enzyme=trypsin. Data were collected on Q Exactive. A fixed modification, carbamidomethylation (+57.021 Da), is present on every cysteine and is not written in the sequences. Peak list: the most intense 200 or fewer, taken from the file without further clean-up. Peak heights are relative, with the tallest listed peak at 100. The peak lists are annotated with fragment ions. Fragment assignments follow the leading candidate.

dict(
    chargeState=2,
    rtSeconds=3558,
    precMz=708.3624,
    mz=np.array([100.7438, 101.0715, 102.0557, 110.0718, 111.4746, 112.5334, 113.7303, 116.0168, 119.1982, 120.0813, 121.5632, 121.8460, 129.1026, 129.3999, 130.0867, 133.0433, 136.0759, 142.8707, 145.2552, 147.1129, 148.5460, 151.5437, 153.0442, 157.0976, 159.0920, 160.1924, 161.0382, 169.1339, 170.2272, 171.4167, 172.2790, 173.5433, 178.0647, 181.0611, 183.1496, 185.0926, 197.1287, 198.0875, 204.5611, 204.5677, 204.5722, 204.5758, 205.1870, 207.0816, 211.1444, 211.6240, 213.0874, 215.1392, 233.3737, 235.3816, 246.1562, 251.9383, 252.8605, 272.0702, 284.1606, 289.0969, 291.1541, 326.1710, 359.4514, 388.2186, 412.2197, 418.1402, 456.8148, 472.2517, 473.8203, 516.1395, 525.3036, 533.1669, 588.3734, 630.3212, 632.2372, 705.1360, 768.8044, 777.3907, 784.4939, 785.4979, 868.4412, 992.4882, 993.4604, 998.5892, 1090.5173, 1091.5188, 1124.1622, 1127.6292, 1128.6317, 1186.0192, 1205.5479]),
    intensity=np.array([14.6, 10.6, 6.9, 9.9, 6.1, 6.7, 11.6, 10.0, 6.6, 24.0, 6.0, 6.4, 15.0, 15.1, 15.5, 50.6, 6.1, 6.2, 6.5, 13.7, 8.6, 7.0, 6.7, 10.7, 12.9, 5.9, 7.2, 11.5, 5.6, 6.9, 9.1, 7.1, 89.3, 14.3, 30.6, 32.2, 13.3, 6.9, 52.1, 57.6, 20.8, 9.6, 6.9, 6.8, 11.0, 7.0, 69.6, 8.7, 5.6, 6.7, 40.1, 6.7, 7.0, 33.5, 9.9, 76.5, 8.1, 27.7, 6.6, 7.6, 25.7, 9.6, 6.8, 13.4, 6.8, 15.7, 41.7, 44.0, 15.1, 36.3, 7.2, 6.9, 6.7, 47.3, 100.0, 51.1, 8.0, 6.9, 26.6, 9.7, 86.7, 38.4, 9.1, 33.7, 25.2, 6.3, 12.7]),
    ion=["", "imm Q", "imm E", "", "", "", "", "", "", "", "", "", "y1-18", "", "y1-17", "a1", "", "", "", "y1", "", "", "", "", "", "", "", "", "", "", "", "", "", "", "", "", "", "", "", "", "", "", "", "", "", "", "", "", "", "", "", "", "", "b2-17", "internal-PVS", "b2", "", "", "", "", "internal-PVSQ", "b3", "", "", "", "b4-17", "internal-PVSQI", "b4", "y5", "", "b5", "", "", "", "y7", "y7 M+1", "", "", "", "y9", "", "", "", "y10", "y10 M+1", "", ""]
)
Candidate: CQEDVPVSQIIK [confident, 99%]
Calculated mass: 1414.7126 Da | Mass error: -1.7 ppm | Bonds covered: 6 of 11 | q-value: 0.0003 | Order not shown by the fragments: C1-Q2, P6-V7, S8-I11
Probably mixed in: LPDPSEFGTPEAR (2+), giving b2 211.1444, y2 246.1562, b3 326.1710, y4 472.2517, y6 630.3212, y7 777.3907, y9 993.4604, y10 1090.5173, y11 1205.5479